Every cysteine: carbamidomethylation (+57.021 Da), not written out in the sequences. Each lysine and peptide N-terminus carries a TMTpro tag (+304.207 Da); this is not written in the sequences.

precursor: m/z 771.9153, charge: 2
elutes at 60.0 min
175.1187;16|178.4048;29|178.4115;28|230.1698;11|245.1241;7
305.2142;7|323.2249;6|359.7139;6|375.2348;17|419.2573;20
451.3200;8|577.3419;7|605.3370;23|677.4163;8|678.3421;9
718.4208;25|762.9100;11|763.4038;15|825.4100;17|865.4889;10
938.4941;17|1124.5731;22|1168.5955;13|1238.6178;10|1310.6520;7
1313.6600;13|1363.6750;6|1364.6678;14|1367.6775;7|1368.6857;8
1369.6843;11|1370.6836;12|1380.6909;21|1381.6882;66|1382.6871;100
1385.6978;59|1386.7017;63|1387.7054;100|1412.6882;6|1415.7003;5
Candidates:
- NWIFSSELSR [firm]
Explained intensity: 28%
Source protein: Nuclear cap-binding protein subunit 1 (NCBP1, Q09161)
Neutral mass: 1541.816 Da
Peptide ends: one end was not made by the enzyme
Order not shown by the fragments: S5-E7, L8-S9
Peak identities:
| m/z | ion |
|---|---|
| 175.1187 | y1 |
| 245.1241 | y2-NH3 |
| 305.2142 | tag ion |
| 375.2348 | y3 |
| 419.2573 | b1 |
| 577.3419 | a2 |
| 605.3370 | b2 |
| 678.3421 | y6 |
| 718.4208 | b3 |
| 762.9100 | parent-H2O²⁺ |
| 763.4038 | parent-NH3²⁺ |
| 825.4100 | y7 |
| 865.4889 | b4 |
| 938.4941 | y8 |
| 1124.5731 | y9 |
| 1168.5955 | b7 |

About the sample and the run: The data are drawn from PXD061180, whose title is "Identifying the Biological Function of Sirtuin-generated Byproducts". Source species: Homo sapiens. Experimental condition: strain: HCT116; material: cell lysate; extract: soluble fraction after 48-58 °C heat gradient; multiplexed treatments: water control, O-acetyl-ADP-ribose, ADP-ribose, nicotinamide, NAD, AMP (1 mM each). Peptides were produced with trypsin as the protease. Run on Orbitrap Fusion Lumos, fragmented with HCD.